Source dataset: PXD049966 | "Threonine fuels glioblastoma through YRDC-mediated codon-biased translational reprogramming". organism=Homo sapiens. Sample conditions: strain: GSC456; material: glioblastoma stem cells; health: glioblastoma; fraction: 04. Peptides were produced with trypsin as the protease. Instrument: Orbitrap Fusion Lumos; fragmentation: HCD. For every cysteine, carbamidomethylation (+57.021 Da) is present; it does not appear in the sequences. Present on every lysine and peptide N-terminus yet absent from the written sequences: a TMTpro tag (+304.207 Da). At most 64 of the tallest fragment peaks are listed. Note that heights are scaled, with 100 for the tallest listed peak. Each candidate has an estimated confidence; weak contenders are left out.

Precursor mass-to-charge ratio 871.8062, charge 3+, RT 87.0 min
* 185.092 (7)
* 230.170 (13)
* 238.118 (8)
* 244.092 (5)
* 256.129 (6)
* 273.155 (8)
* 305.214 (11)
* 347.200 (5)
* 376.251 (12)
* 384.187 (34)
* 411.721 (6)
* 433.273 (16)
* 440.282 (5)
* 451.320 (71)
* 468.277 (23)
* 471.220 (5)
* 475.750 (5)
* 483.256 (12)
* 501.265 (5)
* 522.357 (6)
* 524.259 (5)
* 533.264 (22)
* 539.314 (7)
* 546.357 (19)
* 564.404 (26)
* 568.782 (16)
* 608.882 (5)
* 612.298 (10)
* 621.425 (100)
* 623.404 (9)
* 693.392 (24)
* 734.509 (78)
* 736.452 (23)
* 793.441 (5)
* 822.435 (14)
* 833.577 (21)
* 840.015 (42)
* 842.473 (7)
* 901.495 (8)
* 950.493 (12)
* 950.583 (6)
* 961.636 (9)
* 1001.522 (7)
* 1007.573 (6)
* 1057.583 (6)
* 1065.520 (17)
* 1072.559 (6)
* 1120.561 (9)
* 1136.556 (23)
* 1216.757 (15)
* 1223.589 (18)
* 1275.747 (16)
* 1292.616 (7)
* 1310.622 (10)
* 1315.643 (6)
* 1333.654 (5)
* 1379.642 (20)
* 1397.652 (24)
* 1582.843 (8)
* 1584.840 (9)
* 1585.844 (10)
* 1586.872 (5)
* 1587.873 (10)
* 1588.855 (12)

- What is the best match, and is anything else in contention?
  QLM(ox)EQDASSSPSAQVIGLK
Reliability: very high

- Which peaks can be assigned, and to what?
  internal-SP 185.092; internal-PSA-H2O 238.118; internal-QD 244.092; internal-PSA 256.129; tag ion 305.214; internal-PSAQ 384.187; b1 433.273; y1 451.320; internal-PSAQV 483.256; b2 546.357; y2 564.404; y9++ 608.882; y3 621.425; b3 693.392; y4 734.509; b4 822.435; y5 833.577; b5 950.493; y6 961.636; b6-CH4SO 1001.522; b6 1065.520; b7-CH4SO 1072.559; b7 1136.556; y9 1216.757; b8 1223.589; b9-H2O 1292.616; b9 1310.622; b10-CH4SO 1333.654; b10-H2O 1379.642; b10 1397.652

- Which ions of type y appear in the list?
  y1, y2, y3, y4, y5, y6 and y9.

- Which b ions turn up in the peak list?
  b1, b2, b3, b4, b5, b6, b7, b8, b9 and b10.

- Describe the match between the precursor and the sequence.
  Taking 871.8065 as the calculated m/z, the error equals -0.3 ppm.